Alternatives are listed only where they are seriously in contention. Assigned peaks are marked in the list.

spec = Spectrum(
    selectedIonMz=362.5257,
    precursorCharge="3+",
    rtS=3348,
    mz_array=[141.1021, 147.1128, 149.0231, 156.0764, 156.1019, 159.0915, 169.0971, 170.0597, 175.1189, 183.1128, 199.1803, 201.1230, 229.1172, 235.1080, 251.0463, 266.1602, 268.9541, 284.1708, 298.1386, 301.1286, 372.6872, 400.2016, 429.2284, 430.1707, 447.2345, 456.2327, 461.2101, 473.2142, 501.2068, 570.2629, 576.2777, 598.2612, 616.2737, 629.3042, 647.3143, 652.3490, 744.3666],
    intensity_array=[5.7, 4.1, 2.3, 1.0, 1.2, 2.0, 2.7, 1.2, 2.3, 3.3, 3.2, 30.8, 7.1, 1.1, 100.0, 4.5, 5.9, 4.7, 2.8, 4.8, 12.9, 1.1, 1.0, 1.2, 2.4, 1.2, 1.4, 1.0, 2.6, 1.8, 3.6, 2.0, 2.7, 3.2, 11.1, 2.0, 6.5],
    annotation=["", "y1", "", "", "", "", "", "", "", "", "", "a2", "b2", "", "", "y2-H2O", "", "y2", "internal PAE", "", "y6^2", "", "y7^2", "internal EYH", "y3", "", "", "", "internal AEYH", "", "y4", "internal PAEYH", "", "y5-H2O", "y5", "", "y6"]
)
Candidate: DLLPAEYHK - very high
Monoisotopic mass: 1084.5553 Da; Explained intensity: 40%; Bonds covered: 7 of 8; Measured neutral mass: 1084.555 Da; Order not fixed by the main ion series: D1-L2

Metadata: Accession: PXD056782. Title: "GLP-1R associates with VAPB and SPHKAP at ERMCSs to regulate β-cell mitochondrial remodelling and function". Organism: Rattus norvegicus. Recorded for this sample: material: beta cell line (insulinoma cells); extract: anti-FLAG co-immunoprecipitate, on-bead tryptic digest. Digestion of the proteins employed trypsin. The measurements used Q Exactive as the mass spectrometer and HCD for fragmentation.